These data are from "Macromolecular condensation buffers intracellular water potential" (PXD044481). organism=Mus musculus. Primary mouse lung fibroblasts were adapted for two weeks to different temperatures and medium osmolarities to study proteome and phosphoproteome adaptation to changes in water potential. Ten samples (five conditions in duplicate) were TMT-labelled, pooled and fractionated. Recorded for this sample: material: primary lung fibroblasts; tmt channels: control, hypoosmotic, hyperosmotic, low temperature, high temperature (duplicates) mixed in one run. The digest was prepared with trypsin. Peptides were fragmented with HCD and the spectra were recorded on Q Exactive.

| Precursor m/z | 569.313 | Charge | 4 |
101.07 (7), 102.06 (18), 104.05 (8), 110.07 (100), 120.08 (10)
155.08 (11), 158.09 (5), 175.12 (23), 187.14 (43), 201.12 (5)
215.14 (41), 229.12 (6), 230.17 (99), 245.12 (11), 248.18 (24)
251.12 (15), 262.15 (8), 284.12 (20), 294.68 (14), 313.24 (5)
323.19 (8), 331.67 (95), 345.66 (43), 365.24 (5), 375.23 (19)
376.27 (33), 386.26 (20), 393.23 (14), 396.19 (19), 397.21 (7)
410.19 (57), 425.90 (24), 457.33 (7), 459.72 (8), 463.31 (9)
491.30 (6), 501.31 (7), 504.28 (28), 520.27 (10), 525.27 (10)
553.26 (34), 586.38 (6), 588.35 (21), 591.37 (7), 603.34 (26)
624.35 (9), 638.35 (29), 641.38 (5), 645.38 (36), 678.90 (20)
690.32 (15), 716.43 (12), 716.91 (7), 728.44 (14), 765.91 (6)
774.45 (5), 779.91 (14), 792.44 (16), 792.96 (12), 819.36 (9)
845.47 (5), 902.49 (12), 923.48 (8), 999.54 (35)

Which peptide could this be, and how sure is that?
[TMT6plex]-YC[Carbamidomethyl]HEVK[TMT6plex]PGEIVEISR (confidence 0.99)

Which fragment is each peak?
102.06  immonium E
110.07  immonium H
155.08  int(PG)
158.09  y1-NH3
175.12  y1
201.12  int(IS)
229.12  int(EV)
230.17  cleaved tag
245.12  y2-NH3
262.15  y2
284.12  int(PGE)
345.66  b3^2
365.24  a1
375.23  y3
393.23  b1
397.21  int(PGEI)
410.19  b4^2
425.90  b6^3
457.33  int(VK[TMT6plex])
459.72  b5^2
504.28  y4
520.27  b9^3
525.27  a2
553.26  b2
586.38  int(EVK[TMT6plex])
603.34  y5
638.35  b6^2
641.38  int(K[TMT6plex]PGE)
678.90  y10^2
690.32  b3
716.43  y6
728.44  y11^2
779.91  b9^2
792.96  y12^2
819.36  b4
845.47  y7
902.49  y8
999.54  y9